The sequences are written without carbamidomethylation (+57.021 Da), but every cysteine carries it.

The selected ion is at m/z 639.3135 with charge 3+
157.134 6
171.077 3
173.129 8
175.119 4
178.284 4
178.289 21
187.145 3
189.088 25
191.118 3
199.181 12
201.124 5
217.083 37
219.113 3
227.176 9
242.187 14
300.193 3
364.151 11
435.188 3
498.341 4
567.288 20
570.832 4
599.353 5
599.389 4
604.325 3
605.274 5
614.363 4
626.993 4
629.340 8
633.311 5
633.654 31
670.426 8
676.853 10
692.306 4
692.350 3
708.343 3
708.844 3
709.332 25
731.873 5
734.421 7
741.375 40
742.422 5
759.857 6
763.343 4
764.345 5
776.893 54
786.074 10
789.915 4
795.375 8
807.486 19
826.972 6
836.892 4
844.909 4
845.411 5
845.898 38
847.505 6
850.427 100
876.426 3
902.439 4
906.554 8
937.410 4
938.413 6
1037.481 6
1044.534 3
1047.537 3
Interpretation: SEFAEN(-nh3)DAYVHATPLIR 75%
Neutral mass: 1914.919 Da
Peaks accounted for: 175.119 [y1] | 498.341 [y4] | 599.389 [y5] | 670.426 [y6] | 807.486 [y7] | 906.554 [y8] | 570.832 [y10²⁺] | 676.853 [y12²⁺] | 741.375 [y13²⁺] | 776.893 [y14²⁺] | 850.427 [y15²⁺] | 567.288 [y15³⁺] | 217.083 [b2] | 364.151 [b3] | 435.188 [b4] | 189.088 [a2] | 633.311 [precursor-H2O³⁺] | 191.118 [FA-CO internal] | 199.181 [LI-CO internal] | 219.113 [FA internal] | 227.176 [LI internal]

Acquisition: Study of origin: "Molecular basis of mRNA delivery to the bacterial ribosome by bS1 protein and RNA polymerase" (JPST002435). The material is from Escherichia coli. Recorded for this sample: fraction: peptide SEC fraction 9. Digestion was done with trypsin. Measured on Orbitrap Fusion Lumos (HCD).